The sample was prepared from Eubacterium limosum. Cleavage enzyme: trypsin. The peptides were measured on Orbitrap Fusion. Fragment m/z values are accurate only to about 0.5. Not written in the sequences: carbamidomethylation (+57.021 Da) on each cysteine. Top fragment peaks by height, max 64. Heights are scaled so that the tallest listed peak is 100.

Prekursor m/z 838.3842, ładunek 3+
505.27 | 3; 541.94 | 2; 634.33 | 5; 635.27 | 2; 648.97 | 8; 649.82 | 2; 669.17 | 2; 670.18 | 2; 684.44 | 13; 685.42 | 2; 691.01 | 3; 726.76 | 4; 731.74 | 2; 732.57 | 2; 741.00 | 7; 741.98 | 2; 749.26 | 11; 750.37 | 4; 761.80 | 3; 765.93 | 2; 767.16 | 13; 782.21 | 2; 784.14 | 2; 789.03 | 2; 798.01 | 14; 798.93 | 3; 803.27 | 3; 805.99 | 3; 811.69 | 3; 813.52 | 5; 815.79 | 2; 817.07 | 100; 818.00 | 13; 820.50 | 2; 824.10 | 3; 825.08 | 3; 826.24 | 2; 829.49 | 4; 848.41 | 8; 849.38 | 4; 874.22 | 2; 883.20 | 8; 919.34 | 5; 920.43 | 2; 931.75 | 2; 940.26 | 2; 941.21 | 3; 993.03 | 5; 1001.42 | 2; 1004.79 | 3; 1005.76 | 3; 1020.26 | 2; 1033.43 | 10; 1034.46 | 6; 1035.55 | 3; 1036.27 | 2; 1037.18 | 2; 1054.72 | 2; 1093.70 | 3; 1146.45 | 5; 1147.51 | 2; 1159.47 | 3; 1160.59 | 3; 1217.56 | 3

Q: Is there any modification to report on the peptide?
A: Negative.

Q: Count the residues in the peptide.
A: Residue count: 22.

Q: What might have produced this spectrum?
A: VDIDSHDTFEHALNAVDEVCAR 99%

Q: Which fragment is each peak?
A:
- 505.27: y4+
- 634.33: y5+
- 635.27: y5+ iso1
- 648.97: b11++
- 684.44: b12++
- 741.00: b13++
- 749.26: y6+
- 750.37: y6+ iso1
- 767.16: y20+++
- 798.01: b14++
- 848.41: y7+
- 849.38: y7+ iso1
- 919.34: y8+
- 920.43: y8+ iso1
- 1033.43: y9+
- 1034.46: y9+ iso1
- 1146.45: y10+
- 1147.51: y10+ iso1
- 1159.47: b10+
- 1160.59: b10+ iso1
- 1217.56: y11+

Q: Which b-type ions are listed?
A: b10, b11, b12, b13 and b14.

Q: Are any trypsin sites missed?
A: Zero missed sites.

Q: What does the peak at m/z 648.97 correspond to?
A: You are looking at b11++ at m/z 648.97, which corresponds to the first 11 residues (VDIDSHDTFEH), charge 2+.

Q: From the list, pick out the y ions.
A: y4, y5, y6, y7, y8, y9, y10, y11 and y20.